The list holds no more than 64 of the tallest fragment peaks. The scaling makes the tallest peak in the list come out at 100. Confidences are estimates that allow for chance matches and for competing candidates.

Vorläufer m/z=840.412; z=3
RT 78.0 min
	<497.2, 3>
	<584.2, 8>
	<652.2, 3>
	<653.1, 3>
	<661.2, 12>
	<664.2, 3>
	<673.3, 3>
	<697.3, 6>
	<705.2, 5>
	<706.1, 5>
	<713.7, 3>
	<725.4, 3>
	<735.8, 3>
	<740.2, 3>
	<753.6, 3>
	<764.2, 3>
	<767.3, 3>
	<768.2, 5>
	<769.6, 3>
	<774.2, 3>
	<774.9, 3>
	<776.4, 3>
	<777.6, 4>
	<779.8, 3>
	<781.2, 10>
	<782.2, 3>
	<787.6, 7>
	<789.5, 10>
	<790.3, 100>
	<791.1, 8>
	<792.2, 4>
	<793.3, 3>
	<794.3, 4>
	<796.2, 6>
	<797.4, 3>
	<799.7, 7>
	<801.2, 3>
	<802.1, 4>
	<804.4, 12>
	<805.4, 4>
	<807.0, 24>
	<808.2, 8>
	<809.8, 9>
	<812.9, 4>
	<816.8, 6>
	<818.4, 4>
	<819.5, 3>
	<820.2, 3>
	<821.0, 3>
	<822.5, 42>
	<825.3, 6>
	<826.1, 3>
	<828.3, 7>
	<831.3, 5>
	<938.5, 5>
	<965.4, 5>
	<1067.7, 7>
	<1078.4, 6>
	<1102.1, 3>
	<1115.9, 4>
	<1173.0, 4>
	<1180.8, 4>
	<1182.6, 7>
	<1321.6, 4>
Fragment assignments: 497.2 y4 | 584.2 y5 | 661.2 b8++ | 697.3 y6 | 825.3 y7 | 938.5 y8 | 965.4 b5 | 1078.4 b6 | 1115.9 b16++ | 1173.0 b17++ | 1321.6 b8
Call: (tmtpro)-K(succ)MEGDLNEMEIQLSHANR
Confidence in the match: 0.90
Chemical formula: C98[13C]7H172N28[15N]2O37S2 | Share of listed intensity explained: 14% | Cleavages seen: 10 of 17 | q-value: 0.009 | Measured neutral mass: 2518.214 Da | Residues whose order the peaks leave open: K1-D5, N7-E8, M9-E10, H15-A16

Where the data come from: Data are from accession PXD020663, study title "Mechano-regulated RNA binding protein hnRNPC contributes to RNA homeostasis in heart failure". Taxonomy: Homo sapiens. The enzyme used for digestion was trypsin. Acquisition: CID on Orbitrap Fusion Lumos. MS2 resolution: low (0.5 m/z tolerance).